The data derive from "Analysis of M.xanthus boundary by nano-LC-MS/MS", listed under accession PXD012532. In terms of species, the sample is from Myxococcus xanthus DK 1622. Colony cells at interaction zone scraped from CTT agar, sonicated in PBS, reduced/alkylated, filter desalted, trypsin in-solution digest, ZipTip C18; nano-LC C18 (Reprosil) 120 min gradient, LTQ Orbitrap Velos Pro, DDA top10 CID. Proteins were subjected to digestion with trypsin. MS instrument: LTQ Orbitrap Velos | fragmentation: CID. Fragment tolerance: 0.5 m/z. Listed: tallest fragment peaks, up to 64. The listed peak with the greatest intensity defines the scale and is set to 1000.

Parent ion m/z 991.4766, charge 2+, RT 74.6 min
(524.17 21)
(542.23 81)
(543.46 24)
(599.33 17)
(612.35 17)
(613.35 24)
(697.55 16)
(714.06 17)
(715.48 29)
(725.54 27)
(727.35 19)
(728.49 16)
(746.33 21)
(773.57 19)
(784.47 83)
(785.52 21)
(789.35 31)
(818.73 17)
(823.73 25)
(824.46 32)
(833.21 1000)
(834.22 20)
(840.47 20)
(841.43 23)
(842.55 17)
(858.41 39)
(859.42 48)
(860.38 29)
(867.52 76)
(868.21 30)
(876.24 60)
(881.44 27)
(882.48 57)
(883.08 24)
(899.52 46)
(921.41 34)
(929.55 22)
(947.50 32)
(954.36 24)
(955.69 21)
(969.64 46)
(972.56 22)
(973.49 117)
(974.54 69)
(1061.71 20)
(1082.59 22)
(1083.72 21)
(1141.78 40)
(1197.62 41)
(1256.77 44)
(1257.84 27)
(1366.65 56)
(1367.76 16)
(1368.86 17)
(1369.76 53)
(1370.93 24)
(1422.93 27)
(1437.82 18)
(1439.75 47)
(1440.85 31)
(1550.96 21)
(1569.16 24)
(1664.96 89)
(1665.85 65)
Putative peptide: GC[+57.0215]VPPTLDELDGNAPGQIK with an M+1 precursor - 90%
Mods: carbamidomethylation on C2
Explained intensity: 59%
Bonds covered: 9 of 18
Taxon: Myxococcus xanthus
Observed mass: 1980.939 Da (M+1 peak)
Peak identities: 542.23 [y5], 613.35 [y6], 784.47 [y8], 899.52 [y9], 1141.78 [y11], 1256.77 [y12], 1369.76 [y13], 1664.96 [y16], 833.21 [y16 2+], 612.35 [b6], 725.54 [b7], 840.47 [b8], 969.64 [b9], 1082.59 [b10], 1197.62 [b11], 1439.75 [b14], 881.44 [y9-H2O], 785.52 [y8 M+1], 1257.84 [y12 M+1], 1370.93 [y13 M+1], 1440.85 [b14 M+1], 1665.85 [y16 M+1]